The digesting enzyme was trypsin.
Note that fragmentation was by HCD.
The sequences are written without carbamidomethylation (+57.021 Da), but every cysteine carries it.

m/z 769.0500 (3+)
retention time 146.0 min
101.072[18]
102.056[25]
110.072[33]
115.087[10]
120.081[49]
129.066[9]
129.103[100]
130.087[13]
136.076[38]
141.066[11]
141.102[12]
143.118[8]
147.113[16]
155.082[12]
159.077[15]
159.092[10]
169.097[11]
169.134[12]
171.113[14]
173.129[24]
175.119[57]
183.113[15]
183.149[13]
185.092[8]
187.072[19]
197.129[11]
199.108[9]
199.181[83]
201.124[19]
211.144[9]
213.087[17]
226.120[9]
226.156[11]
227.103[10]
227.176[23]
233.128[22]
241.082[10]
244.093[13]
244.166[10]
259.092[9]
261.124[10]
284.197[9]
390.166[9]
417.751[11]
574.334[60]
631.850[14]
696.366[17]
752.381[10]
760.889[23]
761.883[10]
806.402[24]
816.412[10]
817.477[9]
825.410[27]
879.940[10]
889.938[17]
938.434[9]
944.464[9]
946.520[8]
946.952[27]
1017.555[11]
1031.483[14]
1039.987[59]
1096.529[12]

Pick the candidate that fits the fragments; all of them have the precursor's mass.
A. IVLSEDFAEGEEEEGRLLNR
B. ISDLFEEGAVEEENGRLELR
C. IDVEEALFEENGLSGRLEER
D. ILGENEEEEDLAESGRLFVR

D, ILGENEEEEDLAESGRLFVR. Match counts for b and y ions: 3 for A, 3 for B, 2 for C and 13 for D.

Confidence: 0.99
Interpreted peaks: 175.119 [y1 +R], 417.751 [y7^2], 574.334 [y10^2 +LAE], 631.850 [y11^2 +D], 696.366 [y12^2 +E], 760.889 [y13^2 +E], 825.410 [y14^2 +E], 889.938 [y15^2 +E], 946.952 [y16^2 +N], 1039.987 [y18^2 +GE], 1096.529 [y19^2 +L], 227.176 [b2 +IL], 284.197 [b3 +G], 946.520 [y8-NH3], 1017.555 [y9-NH3], 752.381 [y13-NH3^2], 816.412 [y14-H2O^2], 938.434 [y16-NH3^2], 1031.483 [y18-NH3^2], 199.181 [a2], 143.118 [LG-CO internal], 159.077 [GE-CO internal], 171.113 [LG internal], 187.072 [GE internal], 241.082 [EE-H2O internal], 244.093 [EN internal], 259.092 [EE internal], 102.056 [E immonium], 120.081 [F immonium]